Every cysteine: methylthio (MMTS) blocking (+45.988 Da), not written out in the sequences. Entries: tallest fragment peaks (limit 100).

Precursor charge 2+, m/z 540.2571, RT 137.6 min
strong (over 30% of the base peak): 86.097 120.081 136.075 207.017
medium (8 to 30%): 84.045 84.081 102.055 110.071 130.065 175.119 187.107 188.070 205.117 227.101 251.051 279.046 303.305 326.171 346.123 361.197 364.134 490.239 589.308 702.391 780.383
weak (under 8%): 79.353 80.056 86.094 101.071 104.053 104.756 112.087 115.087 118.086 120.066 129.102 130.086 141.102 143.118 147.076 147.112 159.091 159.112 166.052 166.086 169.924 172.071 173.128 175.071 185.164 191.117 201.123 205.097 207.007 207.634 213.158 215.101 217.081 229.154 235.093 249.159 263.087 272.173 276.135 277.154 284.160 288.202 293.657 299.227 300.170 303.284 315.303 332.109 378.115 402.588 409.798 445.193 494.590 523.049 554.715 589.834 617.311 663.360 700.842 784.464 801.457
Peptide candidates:
1) ECVLVEWR 0.90
Modifications: only the fixed ones
Calculated mass: 1078.4940 Da
Error: +5.3 ppm
Share of listed intensity explained: 35%
Protein match: WD repeat-containing protein 75 (Wdr75, Q3U821)
Protein positions: 268-275
Peak labels: imm E-H2O 84.05 | imm L/I 86.10 | a(1) 102.06 | imm R-NH3 112.09 | imm W 159.09 | y(1) 175.12 | a(2) 251.05 | b(2) 279.05 | y(2) 361.20 | b(3) 378.12 | y(3) 490.24 | y(4) 589.31 | y(5) 702.39 | y(6) 801.46

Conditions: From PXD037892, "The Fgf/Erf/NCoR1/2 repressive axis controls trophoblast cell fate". Taxon: Mus musculus. The sample: strain: TSGFP trophoblast stem cell line; material: trophoblast stem cells; genotype: Tbl1x-3xFlag overexpression; treatment: PD0325901; dose: 3 µM; extract: anti-FLAG co-immunoprecipitation of nuclear extract, on-bead digest; method: Q Exactive HF. The peptides come from proteins digested with trypsin. Fragmented using HCD.